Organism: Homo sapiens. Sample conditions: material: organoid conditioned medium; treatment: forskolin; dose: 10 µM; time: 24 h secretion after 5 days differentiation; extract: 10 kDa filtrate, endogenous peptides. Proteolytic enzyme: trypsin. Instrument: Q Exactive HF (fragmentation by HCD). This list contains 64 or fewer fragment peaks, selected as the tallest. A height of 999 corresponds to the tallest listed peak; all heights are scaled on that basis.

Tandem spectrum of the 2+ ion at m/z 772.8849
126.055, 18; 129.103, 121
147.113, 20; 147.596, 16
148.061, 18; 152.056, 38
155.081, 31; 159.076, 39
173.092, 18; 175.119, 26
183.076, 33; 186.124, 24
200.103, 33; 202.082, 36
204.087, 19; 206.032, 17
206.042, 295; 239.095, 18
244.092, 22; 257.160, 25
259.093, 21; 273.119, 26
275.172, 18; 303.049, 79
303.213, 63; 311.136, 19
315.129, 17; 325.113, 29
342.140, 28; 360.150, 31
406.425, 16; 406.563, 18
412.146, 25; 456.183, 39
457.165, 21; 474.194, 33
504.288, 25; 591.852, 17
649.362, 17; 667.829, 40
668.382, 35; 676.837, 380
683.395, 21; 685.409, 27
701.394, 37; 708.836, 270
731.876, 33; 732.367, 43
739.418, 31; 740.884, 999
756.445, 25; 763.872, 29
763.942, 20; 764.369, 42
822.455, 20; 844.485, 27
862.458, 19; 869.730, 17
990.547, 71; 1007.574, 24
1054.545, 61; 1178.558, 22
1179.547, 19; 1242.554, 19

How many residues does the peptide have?
Residue count: 14.

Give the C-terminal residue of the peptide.
The residue is lysine (K).

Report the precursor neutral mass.
1543.755 Da; that is (m/z − 1.00728) times 2.

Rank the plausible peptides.
SANSNPAM(+15.99)APRERK
Chance of being right: 0.98

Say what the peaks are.
* 147.11 = y1
* 303.21 = y2
* 685.41 = y5
* 756.45 = y6
* 159.08 = b2
* 273.12 = b3
* 360.15 = b4
* 474.19 = b5
* 1242.55 = b12
* 129.10 = y1-H2O
* 668.38 = y5-NH3
* 739.42 = y6-NH3
* 1007.57 = y9-CH4SO
* 1054.55 = y9-NH3
* 342.14 = b4-H2O
* 456.18 = b5-H2O
* 457.17 = b5-NH3
* 1178.56 = b12-CH4SO
* 740.88 = precursor-CH4SO²⁺
* 763.87 = precursor-H2O²⁺
* 764.37 = precursor-NH3²⁺